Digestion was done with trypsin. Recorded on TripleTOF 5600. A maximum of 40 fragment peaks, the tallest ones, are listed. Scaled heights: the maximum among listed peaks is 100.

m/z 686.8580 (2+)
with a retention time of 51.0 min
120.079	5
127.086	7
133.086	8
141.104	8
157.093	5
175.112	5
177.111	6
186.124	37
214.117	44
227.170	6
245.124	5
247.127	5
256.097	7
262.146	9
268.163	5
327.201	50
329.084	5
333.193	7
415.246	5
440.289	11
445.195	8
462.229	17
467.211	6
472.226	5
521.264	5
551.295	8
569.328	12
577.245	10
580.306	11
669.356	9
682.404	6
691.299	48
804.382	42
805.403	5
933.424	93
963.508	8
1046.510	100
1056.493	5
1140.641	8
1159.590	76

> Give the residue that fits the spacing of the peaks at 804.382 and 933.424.
The gap equals 129.042 and corresponds to glutamate (E), which has a residue mass of 129.043.

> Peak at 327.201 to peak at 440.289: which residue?
The observed gap, 113.088, agrees with the residue mass of leucine or isoleucine (L/I), 113.084.

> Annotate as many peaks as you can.
262.146 is y2 +SR; 462.229 is y4 +EA; 691.299 is y6 +ND; 804.382 is y7 +I; 933.424 is y8 +E; 467.211 is y8++; 1046.510 is y9 +L; 1159.590 is y10 +L; 580.306 is y10++; 214.117 is b2 +NV; 327.201 is b3 +L; 440.289 is b4 +L; 569.328 is b5 +E; 682.404 is b6 +I; 245.124 is y2-NH3; 186.124 is a2

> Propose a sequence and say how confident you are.
NVLLEINDEASR
Posterior probability: 99%

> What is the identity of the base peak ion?
The ion observed at m/z 1046.510 is y9. It represents the last 9 residues (LEINDEASR), charge 1+.

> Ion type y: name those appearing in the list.
y2, y4, y6, y7, y8, y9 and y10.